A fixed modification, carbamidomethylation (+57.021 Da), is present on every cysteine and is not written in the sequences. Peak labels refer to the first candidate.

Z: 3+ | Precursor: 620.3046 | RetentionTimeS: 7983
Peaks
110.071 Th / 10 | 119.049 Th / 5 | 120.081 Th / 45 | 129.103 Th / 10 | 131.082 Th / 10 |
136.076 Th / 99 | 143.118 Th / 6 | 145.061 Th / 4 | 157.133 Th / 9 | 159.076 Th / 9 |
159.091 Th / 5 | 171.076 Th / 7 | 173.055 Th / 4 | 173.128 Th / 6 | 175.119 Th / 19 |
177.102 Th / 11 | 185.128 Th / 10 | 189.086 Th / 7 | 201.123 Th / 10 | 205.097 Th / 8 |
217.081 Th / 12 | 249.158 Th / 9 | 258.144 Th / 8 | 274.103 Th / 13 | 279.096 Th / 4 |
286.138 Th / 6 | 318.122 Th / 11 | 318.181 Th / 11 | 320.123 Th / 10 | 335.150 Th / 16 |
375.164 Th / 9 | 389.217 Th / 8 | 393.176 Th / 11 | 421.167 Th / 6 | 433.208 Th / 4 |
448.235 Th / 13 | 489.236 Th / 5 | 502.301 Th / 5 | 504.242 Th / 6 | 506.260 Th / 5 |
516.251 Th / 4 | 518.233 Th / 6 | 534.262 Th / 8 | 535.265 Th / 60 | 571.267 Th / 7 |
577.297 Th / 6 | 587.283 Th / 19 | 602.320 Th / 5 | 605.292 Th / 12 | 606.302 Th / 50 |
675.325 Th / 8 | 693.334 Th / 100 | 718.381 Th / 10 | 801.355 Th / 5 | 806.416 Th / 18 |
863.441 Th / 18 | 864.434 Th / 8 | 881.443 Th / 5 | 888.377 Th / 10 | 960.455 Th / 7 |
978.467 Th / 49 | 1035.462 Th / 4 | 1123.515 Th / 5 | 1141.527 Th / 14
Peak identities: {"175.12": "y1", "335.15": "y2", "448.24": "y3", "535.27": "y4", "606.30": "y5", "693.33": "y6", "806.42": "y7", "863.44": "y8", "978.47": "y9", "1141.53": "y10", "571.27": "y10^2", "217.08": "b2", "274.10": "b3", "421.17": "b4", "534.26": "b5", "605.29": "b6", "718.38": "b7", "881.44": "b8", "318.12": "y2-NH3", "518.23": "y4-NH3", "675.33": "y6-H2O", "960.46": "y9-H2O", "1123.52": "y10-H2O", "516.25": "b5-H2O", "587.28": "b6-H2O", "189.09": "a2", "393.18": "a4", "506.26": "a5", "577.30": "a6", "131.08": "int SA-CO", "145.06": "int DG-CO", "157.13": "int LA-CO", "159.08": "int SA", "173.06": "int DG", "173.13": "int LS-CO", "177.10": "int GF-CO", "185.13": "int LA", "201.12": "int LS", "205.10": "int GF", "258.14": "int GLS", "279.10": "int YN(+0.98)", "286.14": "int N(+0.98)GL", "318.18": "int GFL", "320.12": "int DGF", "389.22": "int GFLA", "433.21": "int DGFL", "120.08": "imm(F)", "136.08": "imm(Y)"}
Best match: TDGFLALYN(+0.98)GLSASLCR
Assignment confidence: 90%
Modifications: deamidation on N9 | Formula: C81H127N21O27S | Precursor error: -0.6 ppm | Cleavages seen: 15 of 16 | From protein: Mitochondrial dicarboxylate carrier (Slc25a10, Q9QZD8) | Position in protein: 53-69

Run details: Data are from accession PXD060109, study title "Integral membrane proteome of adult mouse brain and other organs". The sample analysed here came from Mus musculus. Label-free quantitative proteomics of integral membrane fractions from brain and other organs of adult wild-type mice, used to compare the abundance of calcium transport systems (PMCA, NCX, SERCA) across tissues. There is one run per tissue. Recorded for this sample: genotype: wild type; material: kidney; extract: integral membrane fraction (carbonate-extracted); time: adult. Digested with trypsin.